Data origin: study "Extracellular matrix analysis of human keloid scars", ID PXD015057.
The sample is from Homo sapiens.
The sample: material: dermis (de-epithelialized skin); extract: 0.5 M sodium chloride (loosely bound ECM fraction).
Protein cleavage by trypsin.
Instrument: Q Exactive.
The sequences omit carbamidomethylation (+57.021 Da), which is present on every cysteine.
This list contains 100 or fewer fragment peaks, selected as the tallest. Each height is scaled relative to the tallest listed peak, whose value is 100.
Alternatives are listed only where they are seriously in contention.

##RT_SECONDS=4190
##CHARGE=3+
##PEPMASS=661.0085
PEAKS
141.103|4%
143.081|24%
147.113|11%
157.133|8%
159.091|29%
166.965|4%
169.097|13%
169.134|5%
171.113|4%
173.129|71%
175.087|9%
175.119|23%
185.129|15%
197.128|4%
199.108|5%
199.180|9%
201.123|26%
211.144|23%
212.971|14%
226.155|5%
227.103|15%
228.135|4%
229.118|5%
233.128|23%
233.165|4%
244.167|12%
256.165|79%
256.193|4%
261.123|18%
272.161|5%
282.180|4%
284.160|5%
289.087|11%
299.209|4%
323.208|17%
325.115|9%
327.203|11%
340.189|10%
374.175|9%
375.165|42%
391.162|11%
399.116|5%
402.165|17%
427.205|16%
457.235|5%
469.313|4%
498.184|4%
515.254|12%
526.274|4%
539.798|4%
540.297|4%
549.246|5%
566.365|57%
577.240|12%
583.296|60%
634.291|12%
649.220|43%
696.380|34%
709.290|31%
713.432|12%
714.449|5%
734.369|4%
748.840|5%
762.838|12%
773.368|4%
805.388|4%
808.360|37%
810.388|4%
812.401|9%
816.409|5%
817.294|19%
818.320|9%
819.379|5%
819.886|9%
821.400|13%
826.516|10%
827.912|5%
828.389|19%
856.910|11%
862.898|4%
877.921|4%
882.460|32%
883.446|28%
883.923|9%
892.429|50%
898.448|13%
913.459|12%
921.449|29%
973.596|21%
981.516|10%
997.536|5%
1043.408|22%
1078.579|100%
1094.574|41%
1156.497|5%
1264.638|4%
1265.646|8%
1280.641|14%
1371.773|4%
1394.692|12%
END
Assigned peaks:
m/z 175.119: y1
m/z 427.205: y3
m/z 526.274: y4
m/z 583.296: y5
m/z 696.380: y6
m/z 882.460: y7
m/z 981.516: y8
m/z 1078.579: y9
m/z 539.798: y9 2+
m/z 1280.641: y10
m/z 1394.692: y11
m/z 827.912: y13 2+
m/z 143.081: b2
m/z 256.165: b3
m/z 327.203: b4
m/z 299.209: a4
m/z 282.180: int LAP
m/z 375.165: int PYN
m/z 577.240: int PYNW(+15.99)
m/z 159.091: imm(W)
m/z 540.297: y9 2+ 13C
Ranking:
1) AALAPYNW(+15.99)PVWLGVHDR (0.60)
2) AALAPYNWP(+15.99)VWLGVHDR (0.05)
Too few site-determining ions to place the modification firmly.